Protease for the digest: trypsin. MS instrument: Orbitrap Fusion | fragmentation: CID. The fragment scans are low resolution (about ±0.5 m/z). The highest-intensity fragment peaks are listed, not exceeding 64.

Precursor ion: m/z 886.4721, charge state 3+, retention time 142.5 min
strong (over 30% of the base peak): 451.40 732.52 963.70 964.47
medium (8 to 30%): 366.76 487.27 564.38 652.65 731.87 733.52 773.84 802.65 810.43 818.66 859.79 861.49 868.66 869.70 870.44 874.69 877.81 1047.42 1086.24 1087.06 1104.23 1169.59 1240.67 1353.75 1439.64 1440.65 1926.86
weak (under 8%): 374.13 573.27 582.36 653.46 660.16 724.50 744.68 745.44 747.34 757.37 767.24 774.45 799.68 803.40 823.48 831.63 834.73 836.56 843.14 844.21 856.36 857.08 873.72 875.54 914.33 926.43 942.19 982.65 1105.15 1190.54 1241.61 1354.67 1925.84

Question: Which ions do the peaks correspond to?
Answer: 451.40 [y1] | 564.38 [y2] | 732.52 [y4] | 366.76 [y4++] | 831.63 [y5] | 1086.24 [y17++] | 374.13 [b3] | 487.27 [b4] | 810.43 [b7] | 1169.59 [b10] | 1240.67 [b11] | 1353.75 [b12] | 1925.84 [b17] | 963.70 [b17++] | 1047.42 [b19++] | 1104.23 [b20++] | 733.52 [y4 isotope] | 1241.61 [b11 isotope] | 1354.67 [b12 isotope] | 1926.86 [b17 isotope]

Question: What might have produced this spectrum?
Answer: {"NVC[+57.0215]LPPEMEVALTEDQVPALK[+304.2071]": "confident, 99%"}

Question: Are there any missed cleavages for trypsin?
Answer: No missed sites.

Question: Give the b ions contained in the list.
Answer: b3, b4, b7, b10, b11, b12, b17, b19 and b20.